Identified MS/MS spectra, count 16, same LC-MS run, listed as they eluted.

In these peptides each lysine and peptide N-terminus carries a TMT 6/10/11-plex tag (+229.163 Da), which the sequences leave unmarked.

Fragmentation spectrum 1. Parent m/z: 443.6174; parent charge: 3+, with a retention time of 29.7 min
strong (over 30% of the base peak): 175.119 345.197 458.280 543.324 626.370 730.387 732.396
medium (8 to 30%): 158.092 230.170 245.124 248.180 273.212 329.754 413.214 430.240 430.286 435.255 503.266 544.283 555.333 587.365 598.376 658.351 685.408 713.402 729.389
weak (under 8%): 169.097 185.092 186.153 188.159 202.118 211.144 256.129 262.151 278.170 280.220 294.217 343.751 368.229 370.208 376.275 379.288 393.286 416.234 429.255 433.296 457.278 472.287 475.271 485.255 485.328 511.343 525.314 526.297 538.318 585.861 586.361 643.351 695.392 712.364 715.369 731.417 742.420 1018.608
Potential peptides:
  KVVPSANR (confidence 0.90)
Monoisotopic mass: 1327.8342 Da
Backbone bonds with an ion: 5 of 7
Stretches of unproven order: P4-S5, A6-N7
Ions assigned: 158.092 = y1-NH3+ | 175.119 = y1+ | 230.170 = cleaved tag | 294.217 = b1++ | 343.751 = b2++ | 393.286 = b3++ | 433.296 = b4-NH3++ | 485.328 = b5++ | 544.283 = y5+ | 643.351 = y6+ | 742.420 = y7+

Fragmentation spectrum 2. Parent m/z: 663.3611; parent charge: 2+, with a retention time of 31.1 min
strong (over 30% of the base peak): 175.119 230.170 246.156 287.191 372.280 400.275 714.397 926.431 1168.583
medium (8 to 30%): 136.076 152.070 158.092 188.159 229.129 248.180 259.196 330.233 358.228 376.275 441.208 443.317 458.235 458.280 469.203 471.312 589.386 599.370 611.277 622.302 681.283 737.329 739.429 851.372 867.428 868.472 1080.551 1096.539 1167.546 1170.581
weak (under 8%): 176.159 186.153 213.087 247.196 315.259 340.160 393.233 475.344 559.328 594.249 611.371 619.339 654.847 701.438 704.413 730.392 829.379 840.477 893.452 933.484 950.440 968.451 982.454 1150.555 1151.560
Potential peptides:
  YNDDNVK (confidence 0.90)
Monoisotopic mass: 1324.7029 Da
Backbone bonds with an ion: 5 of 6
Stretches of unproven order: N2-D3
Ions assigned: 136.076 = imm Y | 230.170 = cleaved tag | 376.275 = y1+ | 393.233 = b1+ | 458.235 = y6-H2O++ | 475.344 = y2+ | 589.386 = y3+ | 622.302 = b3+ | 654.847 = parent-NH3++ | 704.413 = y4+ | 737.329 = b4+ | 851.372 = b5+ | 933.484 = y6+ | 950.440 = b6+

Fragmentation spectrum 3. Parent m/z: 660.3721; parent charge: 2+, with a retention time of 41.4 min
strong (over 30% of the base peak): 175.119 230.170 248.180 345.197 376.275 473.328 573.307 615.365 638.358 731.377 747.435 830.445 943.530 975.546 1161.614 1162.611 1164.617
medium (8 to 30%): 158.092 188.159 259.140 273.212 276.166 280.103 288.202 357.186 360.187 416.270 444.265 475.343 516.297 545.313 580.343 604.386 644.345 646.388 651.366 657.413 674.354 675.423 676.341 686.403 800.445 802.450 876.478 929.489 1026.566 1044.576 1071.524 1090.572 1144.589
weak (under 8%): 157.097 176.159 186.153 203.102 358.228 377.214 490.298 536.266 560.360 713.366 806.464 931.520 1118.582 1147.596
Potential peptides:
  DVETGVLTTR (confidence 0.99)
Monoisotopic mass: 1318.7295 Da
Backbone bonds with an ion: 9 of 9
Stretches of unproven order: none
Ions assigned: 157.097 = internal GV | 158.092 = y1-NH3+ | 175.119 = y1+ | 203.102 = internal TT | 230.170 = cleaved tag | 259.140 = y2-NH3+ | 276.166 = y2+ | 345.197 = b1+ | 360.187 = y3-NH3+ | 377.214 = y3+ | 416.270 = a2+ | 444.265 = b2+ | 490.298 = y4+ | 545.313 = a3+ | 573.307 = b3+ | 646.388 = y6+ | 651.366 = parent-H2O++ | 674.354 = b4+ | 713.366 = b5-H2O+ | 731.377 = b5+ | 747.435 = y7+ | 802.450 = a6+ | 830.445 = b6+ | 876.478 = y8+ | 943.530 = b7+ | 975.546 = y9+ | 1026.566 = b8-H2O+ | 1044.576 = b8+
Likely interfering peptide: QSAVANESGTMAEVK [z=3] - 376.275 = y1+ | 475.343 = y2+ | 516.297 = b3+ | 604.386 = y3+ | 615.365 = b4+ | 675.423 = y4+ | 686.403 = b5+ | 800.445 = b6+ | 806.464 = y5+ | 929.489 = b7+

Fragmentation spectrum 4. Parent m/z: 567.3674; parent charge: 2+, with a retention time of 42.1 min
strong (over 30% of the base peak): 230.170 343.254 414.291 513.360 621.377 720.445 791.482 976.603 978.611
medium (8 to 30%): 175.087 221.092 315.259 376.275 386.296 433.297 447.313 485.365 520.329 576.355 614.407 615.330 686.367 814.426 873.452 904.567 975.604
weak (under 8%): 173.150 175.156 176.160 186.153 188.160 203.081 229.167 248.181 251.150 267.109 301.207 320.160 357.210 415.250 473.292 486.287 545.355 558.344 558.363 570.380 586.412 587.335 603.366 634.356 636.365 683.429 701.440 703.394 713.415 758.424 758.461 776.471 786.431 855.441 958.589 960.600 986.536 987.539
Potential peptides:
  LAVTSGK (confidence 0.99)
Monoisotopic mass: 1132.7222 Da
Backbone bonds with an ion: 6 of 6
Stretches of unproven order: none
Ions assigned: 230.170 = cleaved tag | 315.259 = a1+ | 343.254 = b1+ | 376.275 = y1+ | 386.296 = a2+ | 414.291 = b2+ | 433.297 = y2+ | 485.365 = a3+ | 513.360 = b3+ | 520.329 = y3+ | 558.363 = parent-H2O++ | 586.412 = a4+ | 603.366 = y4-H2O+ | 614.407 = b4+ | 621.377 = y4+ | 683.429 = b5-H2O+ | 701.440 = b5+ | 720.445 = y5+ | 758.461 = b6+ | 791.482 = y6+

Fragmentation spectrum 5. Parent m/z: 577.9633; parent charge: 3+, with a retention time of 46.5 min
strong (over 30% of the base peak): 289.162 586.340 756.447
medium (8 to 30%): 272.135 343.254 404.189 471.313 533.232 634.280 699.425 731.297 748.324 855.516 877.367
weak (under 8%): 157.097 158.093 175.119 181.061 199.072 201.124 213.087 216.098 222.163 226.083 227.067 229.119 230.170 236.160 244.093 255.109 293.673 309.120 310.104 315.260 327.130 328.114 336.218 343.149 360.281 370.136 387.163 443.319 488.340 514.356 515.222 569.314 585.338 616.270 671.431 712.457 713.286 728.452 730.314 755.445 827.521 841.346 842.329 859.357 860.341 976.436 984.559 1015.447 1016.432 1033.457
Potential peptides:
  LQDIGVENTEDNR (confidence 0.99)
Monoisotopic mass: 1730.8638 Da
Backbone bonds with an ion: 12 of 12
Stretches of unproven order: none
Ions assigned: 157.097 = internal GV | 158.093 = y1-NH3+ | 175.119 = y1+ | 201.124 = internal DI-CO | 216.098 = internal NT | 229.119 = internal DI | 230.170 = cleaved tag | 244.093 = internal QD | 272.135 = y2-NH3+ | 289.162 = y2+ | 315.260 = a1+ | 343.254 = b1+ | 387.163 = y3-NH3+ | 404.189 = y3+ | 443.319 = a2+ | 471.313 = b2+ | 515.222 = y4-H2O+ | 533.232 = y4+ | 569.314 = b3-NH3+ | 586.340 = b3+ | 616.270 = y5-H2O+ | 634.280 = y5+ | 671.431 = a4+ | 699.425 = b4+ | 728.452 = a5+ | 730.314 = y6-H2O+ | 731.297 = y6-NH3+ | 748.324 = y6+ | 756.447 = b5+ | 827.521 = a6+ | 855.516 = b6+ | 859.357 = y7-H2O+ | 860.341 = y7-NH3+ | 877.367 = y7+ | 976.436 = y8+ | 984.559 = b7+ | 1015.447 = y9-H2O+ | 1016.432 = y9-NH3+ | 1033.457 = y9+

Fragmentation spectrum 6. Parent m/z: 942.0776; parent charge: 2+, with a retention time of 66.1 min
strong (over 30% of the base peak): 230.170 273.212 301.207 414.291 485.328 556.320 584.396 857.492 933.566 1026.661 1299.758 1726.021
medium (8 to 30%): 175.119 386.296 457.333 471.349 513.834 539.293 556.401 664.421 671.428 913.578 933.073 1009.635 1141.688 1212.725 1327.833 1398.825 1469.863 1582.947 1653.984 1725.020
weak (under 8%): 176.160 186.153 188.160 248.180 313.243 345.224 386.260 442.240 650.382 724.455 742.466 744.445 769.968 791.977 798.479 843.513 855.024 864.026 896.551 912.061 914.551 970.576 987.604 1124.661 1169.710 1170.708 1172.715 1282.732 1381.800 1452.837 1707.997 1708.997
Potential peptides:
  ALAVSADLKPNGIR (confidence 0.99)
Monoisotopic mass: 1882.1406 Da
Backbone bonds with an ion: 12 of 13
Stretches of unproven order: P10-N11
Ions assigned: 175.119 = y1+ | 230.170 = cleaved tag | 273.212 = a1+ | 301.207 = b1+ | 345.224 = y3+ | 386.296 = a2+ | 414.291 = b2+ | 442.240 = y4-NH3+ | 457.333 = a3+ | 471.349 = internal LK | 485.328 = b3+ | 513.834 = y7++ | 539.293 = y5-NH3+ | 556.320 = y5+ | 556.401 = a4+ | 584.396 = b4+ | 650.382 = y10++ | 664.421 = b9++ | 671.428 = b5+ | 724.455 = b6-H2O+ | 742.466 = b6+ | 769.968 = b11++ | 791.977 = y13++ | 798.479 = b12++ | 855.024 = b13++ | 857.492 = b7+ | 896.551 = y6-NH3+ | 913.578 = y6+ | 933.073 = parent-H2O++ | 933.566 = parent-NH3++ | 970.576 = b8+ | 1009.635 = y7-NH3+ | 1026.661 = y7+ | 1124.661 = y8-NH3+ | 1141.688 = y8+ | 1212.725 = y9+ | 1282.732 = y10-NH3+ | 1299.758 = y10+ | 1327.833 = b9+ | 1381.800 = y11-NH3+ | 1398.825 = y11+ | 1452.837 = y12-NH3+ | 1469.863 = y12+ | 1582.947 = y13+

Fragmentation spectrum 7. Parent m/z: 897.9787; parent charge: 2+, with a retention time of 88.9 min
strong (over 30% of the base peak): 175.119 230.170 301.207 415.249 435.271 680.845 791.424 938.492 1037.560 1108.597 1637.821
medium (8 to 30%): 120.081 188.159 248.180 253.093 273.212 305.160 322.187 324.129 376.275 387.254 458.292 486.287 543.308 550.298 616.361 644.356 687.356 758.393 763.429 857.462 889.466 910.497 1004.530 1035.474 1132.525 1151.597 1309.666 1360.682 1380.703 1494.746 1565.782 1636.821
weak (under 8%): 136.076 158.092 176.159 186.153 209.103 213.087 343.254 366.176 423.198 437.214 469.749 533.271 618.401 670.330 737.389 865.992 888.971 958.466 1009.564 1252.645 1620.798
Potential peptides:
  ANAGTFFVAHDIFR (confidence 0.99)
Monoisotopic mass: 1793.9416 Da
Backbone bonds with an ion: 13 of 13
Stretches of unproven order: none
Ions assigned: 120.081 = imm F | 158.092 = y1-NH3+ | 175.119 = y1+ | 209.103 = internal AH | 230.170 = cleaved tag | 253.093 = internal HD | 273.212 = a1+ | 301.207 = b1+ | 305.160 = y2-NH3+ | 322.187 = y2+ | 324.129 = internal AHD | 366.176 = internal HDI | 387.254 = a2+ | 415.249 = b2+ | 423.198 = internal VAHD | 435.271 = y3+ | 437.214 = internal AHDI | 458.292 = a3+ | 486.287 = b3+ | 533.271 = y4-NH3+ | 543.308 = b4+ | 550.298 = y4+ | 616.361 = a5+ | 644.356 = b5+ | 670.330 = y5-NH3+ | 680.845 = b11++ | 687.356 = y5+ | 737.389 = b12++ | 758.393 = y6+ | 763.429 = a6+ | 791.424 = b6+ | 857.462 = y7+ | 888.971 = parent-H2O++ | 889.466 = parent-NH3++ | 910.497 = a7+ | 938.492 = b7+ | 1004.530 = y8+ | 1009.564 = a8+ | 1037.560 = b8+ | 1108.597 = b9+ | 1151.597 = y9+ | 1252.645 = y10+ | 1309.666 = y11+ | 1360.682 = b11+ | 1380.703 = y12+ | 1494.746 = y13+

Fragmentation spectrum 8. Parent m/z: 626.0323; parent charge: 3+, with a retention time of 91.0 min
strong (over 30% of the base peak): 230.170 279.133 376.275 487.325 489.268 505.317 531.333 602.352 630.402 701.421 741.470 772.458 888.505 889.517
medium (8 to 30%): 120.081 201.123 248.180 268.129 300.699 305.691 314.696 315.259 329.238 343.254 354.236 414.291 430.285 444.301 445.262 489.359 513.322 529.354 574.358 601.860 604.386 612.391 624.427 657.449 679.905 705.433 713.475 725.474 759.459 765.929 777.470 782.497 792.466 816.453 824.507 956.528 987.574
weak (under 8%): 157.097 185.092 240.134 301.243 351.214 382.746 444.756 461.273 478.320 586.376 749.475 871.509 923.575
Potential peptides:
  ITSPLM[+15.9949]VPSTVEK (confidence 0.99)
Monoisotopic mass: 1875.0793 Da
Backbone bonds with an ion: 11 of 12
Stretches of unproven order: P4-L5
Ions assigned: 230.170 = cleaved tag | 315.259 = a1+ | 343.254 = b1+ | 376.275 = y1+ | 444.301 = b2+ | 445.262 = y6++ | 505.317 = y2+ | 513.322 = b3-H2O+ | 531.333 = b3+ | 586.376 = y3-H2O+ | 604.386 = y3+ | 705.433 = y4+ | 713.475 = a5+ | 741.470 = b5+ | 792.466 = y5+ | 824.507 = b6-CH4SO+ | 871.509 = y6-H2O+ | 888.505 = b6+ | 889.517 = y6+ | 923.575 = b7-CH4SO+ | 987.574 = b7+

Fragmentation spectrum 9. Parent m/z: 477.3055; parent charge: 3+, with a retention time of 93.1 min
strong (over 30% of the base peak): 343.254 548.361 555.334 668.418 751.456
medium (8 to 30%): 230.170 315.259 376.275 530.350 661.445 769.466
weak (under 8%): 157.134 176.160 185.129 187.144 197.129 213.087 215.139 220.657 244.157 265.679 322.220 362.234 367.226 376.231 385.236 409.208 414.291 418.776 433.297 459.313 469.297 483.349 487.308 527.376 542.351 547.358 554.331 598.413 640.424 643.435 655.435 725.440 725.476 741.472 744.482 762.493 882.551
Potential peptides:
  LPDITLATK (confidence 0.99)
Monoisotopic mass: 1428.8958 Da
Backbone bonds with an ion: 6 of 8
Stretches of unproven order: P2-D3, A7-T8
Ions assigned: 157.134 = internal LA-CO | 185.129 = internal LA | 187.144 = internal IT-CO | 197.129 = internal IT-H2O | 213.087 = internal PD | 215.139 = internal IT | 230.170 = cleaved tag | 265.679 = y3-H2O++ | 315.259 = a1+ | 322.220 = y4-H2O++ | 343.254 = b1+ | 376.275 = y1+ | 459.313 = y2-H2O+ | 530.350 = y3-H2O+ | 548.361 = y3+ | 555.334 = b3+ | 640.424 = a4+ | 643.435 = y4-H2O+ | 661.445 = y4+ | 668.418 = b4+ | 741.472 = a5+ | 744.482 = y5-H2O+ | 751.456 = b5-H2O+ | 762.493 = y5+ | 769.466 = b5+ | 882.551 = b6+

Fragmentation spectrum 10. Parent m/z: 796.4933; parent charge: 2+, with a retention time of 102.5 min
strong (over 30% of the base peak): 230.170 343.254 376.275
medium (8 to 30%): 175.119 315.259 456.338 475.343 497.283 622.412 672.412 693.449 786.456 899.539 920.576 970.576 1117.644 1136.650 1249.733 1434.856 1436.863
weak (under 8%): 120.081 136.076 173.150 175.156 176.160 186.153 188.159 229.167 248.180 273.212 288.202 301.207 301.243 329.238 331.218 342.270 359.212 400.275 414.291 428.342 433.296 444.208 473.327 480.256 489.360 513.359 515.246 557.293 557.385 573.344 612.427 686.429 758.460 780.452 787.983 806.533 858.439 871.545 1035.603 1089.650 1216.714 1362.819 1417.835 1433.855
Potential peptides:
  IITDNIAFVK (confidence 0.99)
Monoisotopic mass: 1590.9751 Da
Backbone bonds with an ion: 9 of 9
Stretches of unproven order: none
Ions assigned: 120.081 = imm F | 230.170 = cleaved tag | 315.259 = a1+ | 343.254 = b1+ | 376.275 = y1+ | 428.342 = a2+ | 444.208 = internal ITDN | 456.338 = b2+ | 475.343 = y2+ | 557.385 = b3+ | 622.412 = y3+ | 672.412 = b4+ | 693.449 = y4+ | 758.460 = a5+ | 786.456 = b5+ | 787.983 = parent-NH3++ | 806.533 = y5+ | 871.545 = a6+ | 899.539 = b6+ | 920.576 = y6+ | 970.576 = b7+ | 1035.603 = y7+ | 1089.650 = a8+ | 1117.644 = b8+ | 1136.650 = y8+ | 1216.714 = b9+ | 1249.733 = y9+

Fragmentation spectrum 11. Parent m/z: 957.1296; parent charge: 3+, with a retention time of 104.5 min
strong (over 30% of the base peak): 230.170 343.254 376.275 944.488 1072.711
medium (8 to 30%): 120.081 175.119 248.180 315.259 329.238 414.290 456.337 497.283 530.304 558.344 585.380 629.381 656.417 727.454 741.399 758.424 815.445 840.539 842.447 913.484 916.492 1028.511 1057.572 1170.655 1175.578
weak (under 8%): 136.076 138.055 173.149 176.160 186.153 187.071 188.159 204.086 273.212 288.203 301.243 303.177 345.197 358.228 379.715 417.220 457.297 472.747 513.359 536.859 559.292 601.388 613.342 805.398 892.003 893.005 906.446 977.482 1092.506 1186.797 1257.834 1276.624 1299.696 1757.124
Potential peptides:
  LTNAEGELLEDDTFDATQM[+15.9949]LNQR (confidence 0.99)
Monoisotopic mass: 2868.3650 Da
Backbone bonds with an ion: 17 of 22
Stretches of unproven order: T2-N3, D11-F14, Q18-M19
Ions assigned: 120.081 = imm F | 175.119 = y1+ | 230.170 = cleaved tag | 303.177 = y2+ | 315.259 = a1+ | 343.254 = b1+ | 417.220 = y3+ | 530.304 = y4+ | 558.344 = b3+ | 601.388 = a4+ | 613.342 = y5-CH4SO+ | 629.381 = b4+ | 741.399 = b5-NH3+ | 758.424 = b5+ | 805.398 = y6+ | 815.445 = b6+ | 842.447 = y7-CH4SO+ | 906.446 = y7+ | 913.484 = y8-CH4SO+ | 916.492 = a7+ | 944.488 = b7+ | 977.482 = y8+ | 1028.511 = y9-CH4SO+ | 1057.572 = b8+ | 1092.506 = y9+ | 1170.655 = b9+ | 1175.578 = y10-CH4SO+ | 1276.624 = y11-CH4SO+ | 1299.696 = b10+
Likely interfering peptide: LLEAAIPELKK [z=2] - 376.275 = y1+ | 456.337 = b2+ | 585.380 = b3+ | 656.417 = b4+ | 727.454 = b5+ | 840.539 = b6+ | 1072.711 = y5+

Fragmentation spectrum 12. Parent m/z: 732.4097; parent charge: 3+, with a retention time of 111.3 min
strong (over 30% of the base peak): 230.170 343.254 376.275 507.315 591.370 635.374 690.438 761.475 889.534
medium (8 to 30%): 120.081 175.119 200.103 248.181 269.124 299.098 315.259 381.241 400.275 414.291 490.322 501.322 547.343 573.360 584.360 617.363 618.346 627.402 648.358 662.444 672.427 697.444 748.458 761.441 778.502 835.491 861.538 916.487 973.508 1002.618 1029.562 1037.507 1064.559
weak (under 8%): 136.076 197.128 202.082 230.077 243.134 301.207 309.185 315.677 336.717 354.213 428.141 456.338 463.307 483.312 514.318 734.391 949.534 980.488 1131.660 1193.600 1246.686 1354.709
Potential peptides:
  IFTVAQIEDNSIQMK (confidence 0.99)
Monoisotopic mass: 2194.2073 Da
Backbone bonds with an ion: 14 of 14
Stretches of unproven order: none
Ions assigned: 120.081 = imm F | 200.103 = internal AQ | 202.082 = internal NS | 230.077 = internal DN | 230.170 = cleaved tag | 243.134 = internal IE | 315.259 = a1+ | 343.254 = b1+ | 376.275 = y1+ | 490.322 = b2+ | 507.315 = y2+ | 573.360 = b3-H2O+ | 591.370 = b3+ | 617.363 = y3-H2O+ | 618.346 = y3-NH3+ | 635.374 = y3+ | 662.444 = a4+ | 672.427 = b4-H2O+ | 690.438 = b4+ | 748.458 = y4+ | 761.475 = b5+ | 835.491 = y5+ | 861.538 = a6+ | 889.534 = b6+ | 949.534 = y6+ | 1002.618 = b7+ | 1064.559 = y7+ | 1131.660 = b8+ | 1193.600 = y8+ | 1246.686 = b9+

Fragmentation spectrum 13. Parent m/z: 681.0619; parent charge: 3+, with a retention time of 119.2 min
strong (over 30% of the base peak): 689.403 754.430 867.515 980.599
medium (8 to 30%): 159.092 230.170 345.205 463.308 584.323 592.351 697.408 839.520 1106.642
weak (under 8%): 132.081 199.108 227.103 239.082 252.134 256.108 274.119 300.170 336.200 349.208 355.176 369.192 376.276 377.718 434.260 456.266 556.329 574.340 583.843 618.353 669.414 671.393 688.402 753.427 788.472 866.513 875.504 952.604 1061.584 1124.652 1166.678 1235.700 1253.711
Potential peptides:
  PEQLGLLWSVPESK (confidence 0.99)
Monoisotopic mass: 2040.1661 Da
Backbone bonds with an ion: 12 of 13
Stretches of unproven order: P1-E2
Ions assigned: 159.092 = imm W | 199.108 = internal PE-CO | 227.103 = internal PE | 230.170 = cleaved tag | 256.108 = internal WS-H2O | 274.119 = internal WS | 300.170 = internal LW | 336.200 = y4-H2O++ | 345.205 = y4++ | 376.276 = y1+ | 456.266 = b2+ | 463.308 = y2+ | 556.329 = a3+ | 574.340 = y3-H2O+ | 584.323 = b3+ | 592.351 = y3+ | 669.414 = a4+ | 671.393 = y4-H2O+ | 689.403 = y4+ | 697.408 = b4+ | 754.430 = b5+ | 788.472 = y5+ | 839.520 = a6+ | 867.515 = b6+ | 875.504 = y6+ | 952.604 = a7+ | 980.599 = b7+ | 1061.584 = y7+ | 1166.678 = b8+ | 1235.700 = b9-H2O+ | 1253.711 = b9+

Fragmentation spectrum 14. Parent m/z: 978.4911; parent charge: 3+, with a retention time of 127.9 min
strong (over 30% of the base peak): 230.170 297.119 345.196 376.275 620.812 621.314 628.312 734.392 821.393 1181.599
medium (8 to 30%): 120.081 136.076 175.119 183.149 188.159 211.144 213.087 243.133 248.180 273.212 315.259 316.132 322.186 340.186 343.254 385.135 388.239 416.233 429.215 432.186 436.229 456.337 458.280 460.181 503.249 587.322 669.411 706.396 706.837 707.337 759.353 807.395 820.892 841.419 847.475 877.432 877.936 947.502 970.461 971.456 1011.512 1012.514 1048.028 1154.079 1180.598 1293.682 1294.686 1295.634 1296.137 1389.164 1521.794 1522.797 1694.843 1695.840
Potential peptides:
  DAPDMIRPDGDVEIPLEYIENFR (confidence 0.99)
Monoisotopic mass: 2932.4480 Da
Backbone bonds with an ion: 13 of 22
Stretches of unproven order: P3-D4, I6-D9, G10-D11, V12-E13, P15-L16, Y18-E20
Ions assigned: 120.081 = imm F | 136.076 = imm Y | 175.119 = y1+ | 230.170 = cleaved tag | 322.186 = y2+ | 340.186 = internal EIP | 345.196 = b1+ | 385.135 = internal PDGD | 388.239 = a2+ | 416.233 = b2+ | 436.229 = y3+ | 503.249 = internal PLEY | 620.812 = b9++ | 621.314 = b9++ iso1 | 628.312 = b4+ | 706.837 = b11++ | 707.337 = b11++ iso1 | 759.353 = b5+ | 820.892 = b13++ | 821.393 = b13++ iso1 | 841.419 = y6+ | 877.432 = b14++ | 877.936 = b14++ iso1 | 970.461 = y7+ | 1011.512 = b7-NH3+ | 1012.514 = b7-NH3+ iso1 | 1180.598 = y9+ | 1181.599 = y9+ iso1 | 1293.682 = y10+ | 1294.686 = y10+ iso1 | 1521.794 = y12+ | 1522.797 = y12+ iso1

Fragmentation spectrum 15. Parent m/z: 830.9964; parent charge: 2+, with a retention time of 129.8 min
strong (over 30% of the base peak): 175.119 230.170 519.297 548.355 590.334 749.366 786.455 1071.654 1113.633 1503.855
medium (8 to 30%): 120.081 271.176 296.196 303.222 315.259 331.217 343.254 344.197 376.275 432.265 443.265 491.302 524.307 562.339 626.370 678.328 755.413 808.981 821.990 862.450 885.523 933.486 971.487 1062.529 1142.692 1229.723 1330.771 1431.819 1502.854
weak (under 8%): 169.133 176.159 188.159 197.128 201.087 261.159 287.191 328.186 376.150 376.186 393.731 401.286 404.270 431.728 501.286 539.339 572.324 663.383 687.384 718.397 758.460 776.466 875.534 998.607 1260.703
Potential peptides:
  TTSAPVVIDFLIR (confidence 0.99)
Monoisotopic mass: 1659.9762 Da
Backbone bonds with an ion: 11 of 12
Stretches of unproven order: none
Ions assigned: 120.081 = imm F | 169.133 = internal PV-CO | 175.119 = y1+ | 197.128 = internal PV | 230.170 = cleaved tag | 261.159 = internal FL | 271.176 = y2-NH3+ | 296.196 = internal PVV | 303.222 = a1+ | 328.186 = internal VID | 331.217 = b1+ | 376.186 = internal IDF | 401.286 = y3+ | 404.270 = a2+ | 432.265 = b2+ | 491.302 = a3+ | 501.286 = b3-H2O+ | 519.297 = b3+ | 524.307 = internal PVVID | 548.355 = y4+ | 562.339 = a4+ | 572.324 = b4-H2O+ | 590.334 = b4+ | 663.383 = y5+ | 687.384 = b5+ | 758.460 = y6-H2O+ | 776.466 = y6+ | 786.455 = b6+ | 821.990 = parent-H2O++ | 875.534 = y7+ | 885.523 = b7+ | 998.607 = b8+ | 1071.654 = y9+ | 1113.633 = b9+ | 1142.692 = y10+ | 1229.723 = y11+ | 1260.703 = b10+ | 1330.771 = y12+

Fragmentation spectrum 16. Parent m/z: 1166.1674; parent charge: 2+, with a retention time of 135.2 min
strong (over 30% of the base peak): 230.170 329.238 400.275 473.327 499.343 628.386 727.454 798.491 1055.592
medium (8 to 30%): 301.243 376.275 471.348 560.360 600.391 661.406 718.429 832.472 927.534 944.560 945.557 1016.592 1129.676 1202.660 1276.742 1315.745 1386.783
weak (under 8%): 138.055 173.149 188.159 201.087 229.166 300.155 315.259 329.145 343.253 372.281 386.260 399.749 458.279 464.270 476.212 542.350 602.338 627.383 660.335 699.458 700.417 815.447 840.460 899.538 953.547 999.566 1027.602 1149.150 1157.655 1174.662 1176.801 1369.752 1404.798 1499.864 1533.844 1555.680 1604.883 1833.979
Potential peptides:
  VAVEVAEQFIALNGTSPK (confidence 0.99)
Monoisotopic mass: 2330.3251 Da
Backbone bonds with an ion: 17 of 17
Stretches of unproven order: none
Ions assigned: 201.087 = internal AE | 230.170 = cleaved tag | 300.155 = internal AVE | 301.243 = a1+ | 329.145 = internal AEQ | 329.238 = b1+ | 372.281 = a2+ | 376.275 = y1+ | 400.275 = b2+ | 471.348 = a3+ | 473.327 = y2+ | 476.212 = internal AEQF | 499.343 = b3+ | 542.350 = y3-H2O+ | 560.360 = y3+ | 600.391 = a4+ | 628.386 = b4+ | 661.406 = y4+ | 699.458 = a5+ | 700.417 = y5-H2O+ | 718.429 = y5+ | 727.454 = b5+ | 798.491 = b6+ | 815.447 = y6-NH3+ | 832.472 = y6+ | 899.538 = a7+ | 927.534 = b7+ | 945.557 = y7+ | 999.566 = y8-NH3+ | 1016.592 = y8+ | 1027.602 = a8+ | 1055.592 = b8+ | 1129.676 = y9+ | 1157.655 = parent-NH3++ | 1174.662 = a9+ | 1202.660 = b9+ | 1276.742 = y10+ | 1315.745 = b10+ | 1369.752 = b11-NH3+ | 1386.783 = b11+ | 1404.798 = y11+ | 1499.864 = b12+ | 1533.844 = y12+ | 1604.883 = y13+

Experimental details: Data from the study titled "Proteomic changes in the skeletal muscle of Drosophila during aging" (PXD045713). Sampled organism(s): Drosophila melanogaster. Sample details: run type: fraction series; strain: w1118; material: thorax (skeletal muscle), male; mixed conditions: age 1 week and 8 weeks; fraction: 6. Peptides were generated by digestion with trypsin. Recorded with HCD fragmentation (instrument: Orbitrap Fusion).